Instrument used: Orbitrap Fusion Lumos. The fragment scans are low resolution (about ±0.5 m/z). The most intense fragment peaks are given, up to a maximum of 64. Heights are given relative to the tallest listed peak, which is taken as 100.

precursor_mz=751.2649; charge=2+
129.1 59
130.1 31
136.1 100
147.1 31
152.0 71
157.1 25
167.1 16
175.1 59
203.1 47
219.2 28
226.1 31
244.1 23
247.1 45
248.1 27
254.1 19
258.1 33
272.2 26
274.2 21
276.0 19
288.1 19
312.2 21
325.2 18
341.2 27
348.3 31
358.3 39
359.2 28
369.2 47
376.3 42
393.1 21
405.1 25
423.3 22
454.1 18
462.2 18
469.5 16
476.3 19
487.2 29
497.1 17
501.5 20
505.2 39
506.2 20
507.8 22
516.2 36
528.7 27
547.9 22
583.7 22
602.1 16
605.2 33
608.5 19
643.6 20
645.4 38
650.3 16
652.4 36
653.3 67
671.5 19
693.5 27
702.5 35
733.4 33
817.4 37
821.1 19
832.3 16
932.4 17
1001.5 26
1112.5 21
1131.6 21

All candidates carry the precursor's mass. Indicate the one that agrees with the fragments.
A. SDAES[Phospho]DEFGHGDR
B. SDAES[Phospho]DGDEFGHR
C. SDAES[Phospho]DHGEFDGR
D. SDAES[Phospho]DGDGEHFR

B, that is, SDAES[Phospho]DGDEFGHR. Matching the b and y ions to the spectrum gives 6 for A, 10 for B, 6 for C and 7 for D.

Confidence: high
Peaks accounted for:
a2+ or y1+: 175.1
b2+: 203.1
y3+: 369.2
y5+: 645.4
y7+: 817.4
y4+: 516.2
prec-H3PO4++: 702.5
y9-H3PO4+: 1001.5
y1-H2O+: 157.1
y2+: 312.2
b3+: 274.2
y8+: 932.4
y11++: 650.3